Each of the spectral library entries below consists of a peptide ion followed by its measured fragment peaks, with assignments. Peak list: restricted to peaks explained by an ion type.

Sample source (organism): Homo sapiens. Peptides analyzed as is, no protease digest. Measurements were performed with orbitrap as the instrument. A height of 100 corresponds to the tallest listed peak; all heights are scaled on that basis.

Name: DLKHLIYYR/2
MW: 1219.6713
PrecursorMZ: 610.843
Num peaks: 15
110.071 48 Imm-H
136.076 14 Imm-Y
175.119 12 y1
201.123 14 a2
223.155 7 int. HL-CO
251.151 10 int. HL
321.156 7 y2-NH3
364.234 5 int. HLI
476.261 9 b4-H2O
484.219 4 y3-NH3
501.245 7 y3
614.329 38 y4
727.413 67 y5
864.472 100 y6
992.568 9 y7
Estimated confidence: secure, 99%